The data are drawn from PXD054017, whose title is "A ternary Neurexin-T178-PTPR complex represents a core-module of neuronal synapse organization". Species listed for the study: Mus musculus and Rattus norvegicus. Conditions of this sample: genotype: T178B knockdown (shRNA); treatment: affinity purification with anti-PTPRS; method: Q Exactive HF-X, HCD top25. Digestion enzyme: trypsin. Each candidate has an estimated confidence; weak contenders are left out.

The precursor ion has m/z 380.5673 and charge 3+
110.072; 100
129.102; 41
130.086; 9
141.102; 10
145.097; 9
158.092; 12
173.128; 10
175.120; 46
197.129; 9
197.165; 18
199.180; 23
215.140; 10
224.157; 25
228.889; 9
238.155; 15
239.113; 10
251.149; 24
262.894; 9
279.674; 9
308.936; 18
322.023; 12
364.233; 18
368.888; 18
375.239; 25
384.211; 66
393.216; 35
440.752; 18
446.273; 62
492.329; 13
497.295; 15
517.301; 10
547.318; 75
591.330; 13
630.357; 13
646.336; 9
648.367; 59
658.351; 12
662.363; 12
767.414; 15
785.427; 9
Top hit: KLLHTTASLR, high
Precursor mass error: -1.9 ppm; Share of listed intensity explained: 68%; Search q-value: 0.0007; From protein: OX-2 membrane glycoprotein (Cd200, P04218); Location: 41-50; Organism: Rattus norvegicus
What each peak is: imm H = 110.072; y5 = 547.318; y7-H2O^2 = 384.211; y4 = 446.273; y6 = 648.367; y1 = 175.120; y7^2 = 393.216; y3 = 375.239; int. LH = 251.149; int. LLH = 364.233; y8-H2O^2 = 440.752; y9-H2O^2 = 497.295; y7-H2O = 767.414; b4-NH3^2 = 238.155; y6-H2O = 630.357; b4 = 492.329; y1-NH3 = 158.092; int. HT = 239.113; y7 = 785.427